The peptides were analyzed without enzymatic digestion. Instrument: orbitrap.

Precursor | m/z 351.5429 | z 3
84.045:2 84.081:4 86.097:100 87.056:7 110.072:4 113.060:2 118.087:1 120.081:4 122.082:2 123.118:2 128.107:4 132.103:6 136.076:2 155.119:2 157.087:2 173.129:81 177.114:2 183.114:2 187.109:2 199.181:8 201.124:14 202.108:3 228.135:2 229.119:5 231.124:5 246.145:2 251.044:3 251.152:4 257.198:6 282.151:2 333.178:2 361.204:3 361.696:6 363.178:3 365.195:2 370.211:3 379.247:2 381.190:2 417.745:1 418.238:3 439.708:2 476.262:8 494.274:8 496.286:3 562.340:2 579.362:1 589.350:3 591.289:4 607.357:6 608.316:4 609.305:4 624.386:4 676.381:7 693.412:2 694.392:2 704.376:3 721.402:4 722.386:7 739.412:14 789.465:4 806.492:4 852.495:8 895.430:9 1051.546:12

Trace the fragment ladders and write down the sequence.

The precursor appears at m/z 351.5429 with charge 3+; its neutral mass is 1051.607 Da.

y ladder (C-terminus first), start = water + proton (19.018):
y1 132.103: +113.085 = L/I
y2 246.145: +114.042 = N
y4 496.286: +250.141 = a mass that would fit H + L/I
y5 624.386: +128.100 = K
y6 739.412: +115.026 = D
y7 852.495: +113.083 = L/I
Subtract the last y ion from the whole peptide (MH+): 200.12 = a mass that would fit L/I + S, or T + V

From a start of one proton (1.007), the b ions read from the N-terminal end:
b2 201.124: +200.117 = a mass that would fit L/I + S, or T + V
b ion 694.392: +493.268 = an unresolved gap
Final b -> MH+ less water: 340.21 = an unresolved gap

Given the precursor mass, the b ion at 694.392 and the y ion at 496.286 break bonds that are 137.06 apart: H
Given the precursor mass, the b ion at 694.392 and the y ion at 246.145 break bonds that are 113.08 apart: L/I

These singly charged ions give only part of the sequence: (200.117 Da)LDKHLNL. Read L as L or I.

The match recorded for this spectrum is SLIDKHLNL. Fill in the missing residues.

Gap 200.117 -> SL (200.116)
Calculated mass 1051.603 Da; observed 1051.607 Da.

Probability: 0.99
Explained peaks: 132.103 -> y1, 246.145 -> y2, 496.286 -> y4, 624.386 -> y5, 739.412 -> y6, 370.211 -> y6++, 852.495 -> y7, 201.124 -> b2, 694.392 -> b6, 228.135 -> y2-H2O, 229.119 -> y2-NH3, 607.357 -> y5-NH3, 721.402 -> y6-H2O, 722.386 -> y6-NH3, 361.204 -> y6-H2O++, 361.696 -> y6-NH3++, 417.745 -> y7-H2O++, 418.238 -> y7-NH3++, 183.114 -> b2-H2O, 676.381 -> b6-H2O, 789.465 -> b7-H2O, 173.129 -> a2, 251.152 -> int. HL, 365.195 -> int. HLN, 379.247 -> int. KHL, 381.190 -> int. DKH, 494.274 -> int. IDKH, 84.081 -> K-NH3 immonium, 86.097 -> L/I immonium, 87.056 -> N immonium, 110.072 -> H immonium